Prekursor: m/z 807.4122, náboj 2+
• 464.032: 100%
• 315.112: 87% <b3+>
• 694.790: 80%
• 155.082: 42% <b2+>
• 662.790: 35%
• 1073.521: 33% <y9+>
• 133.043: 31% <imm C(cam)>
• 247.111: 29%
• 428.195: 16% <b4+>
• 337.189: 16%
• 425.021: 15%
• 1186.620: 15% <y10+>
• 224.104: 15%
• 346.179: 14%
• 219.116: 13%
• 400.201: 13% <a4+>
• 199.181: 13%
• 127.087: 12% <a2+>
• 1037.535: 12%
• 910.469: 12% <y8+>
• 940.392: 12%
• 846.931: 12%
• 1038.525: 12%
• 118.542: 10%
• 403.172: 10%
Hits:
#1 GPC[+57.0215]IIYNEDNGIIK[+8.0142]: 90%
Modified residues: carbamidomethylation on C3 and a heavy SILAC label on K14
Explained intensity: 40%
Bonds covered: 5 of 13
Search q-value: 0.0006
Protein match: Large ribosomal subunit protein uL4 (RPL4, P36578)
Order taken from the database: G1-P2, N7-K14

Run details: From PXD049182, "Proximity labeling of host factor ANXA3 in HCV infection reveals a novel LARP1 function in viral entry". Experimental condition: organism: Homo sapiens; hepatitis C virus; strain: Huh7.5; material: cell lysate streptavidin pull-down; extract: biotinylated proteins, streptavidin enrichment, in-gel trypsin digest. The enzyme used for digestion was trypsin. The fragmentation method was HCD, and the measurements were made on Q Exactive.